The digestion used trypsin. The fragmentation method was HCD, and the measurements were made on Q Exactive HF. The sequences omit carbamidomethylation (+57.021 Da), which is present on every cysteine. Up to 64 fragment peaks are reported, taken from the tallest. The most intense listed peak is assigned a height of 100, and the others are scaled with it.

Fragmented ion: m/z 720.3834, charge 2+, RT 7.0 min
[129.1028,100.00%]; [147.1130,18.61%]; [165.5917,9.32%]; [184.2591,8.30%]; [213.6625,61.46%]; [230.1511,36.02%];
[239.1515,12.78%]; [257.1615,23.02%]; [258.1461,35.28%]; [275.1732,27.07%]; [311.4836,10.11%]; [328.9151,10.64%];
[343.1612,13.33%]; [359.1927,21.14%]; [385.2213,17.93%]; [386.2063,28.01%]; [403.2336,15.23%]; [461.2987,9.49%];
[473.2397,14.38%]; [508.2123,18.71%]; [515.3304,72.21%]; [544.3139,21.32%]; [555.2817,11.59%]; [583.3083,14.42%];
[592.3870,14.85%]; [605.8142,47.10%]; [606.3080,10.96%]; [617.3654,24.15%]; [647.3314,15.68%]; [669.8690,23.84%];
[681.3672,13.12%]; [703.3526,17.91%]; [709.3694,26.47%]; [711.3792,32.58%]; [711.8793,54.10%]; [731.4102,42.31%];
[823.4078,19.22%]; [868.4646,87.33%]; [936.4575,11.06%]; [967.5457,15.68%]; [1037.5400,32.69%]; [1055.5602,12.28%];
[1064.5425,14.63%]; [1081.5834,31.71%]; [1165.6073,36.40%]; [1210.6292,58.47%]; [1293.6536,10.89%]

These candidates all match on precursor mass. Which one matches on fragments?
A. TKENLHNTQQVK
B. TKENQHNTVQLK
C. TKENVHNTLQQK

The answer is TKENVHNTLQQK, option C.

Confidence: very high, 99%
Peak labels: 129.1028 (y1-H2O); 147.1130 (y1); 230.1511 (b2); 257.1615 (y2-H2O); 258.1461 (y2-NH3); 275.1732 (y2); 343.1612 (internal-ENV); 359.1927 (b3); 385.2213 (y3-H2O); 386.2063 (y3-NH3); 403.2336 (y3); 473.2397 (b4); 555.2817 (b5-NH3); 583.3083 (b10²⁺); 605.8142 (y10²⁺); 617.3654 (y5); 647.3314 (b11²⁺); 669.8690 (y11²⁺); 681.3672 (a6); 709.3694 (b6); 711.3792 (precursor-H2O²⁺); 711.8793 (precursor-NH3²⁺); 731.4102 (y6); 823.4078 (b7); 868.4646 (y7); 967.5457 (y8); 1037.5400 (b9); 1064.5425 (y9-NH3); 1081.5834 (y9); 1165.6073 (b10); 1210.6292 (y10); 1293.6536 (b11)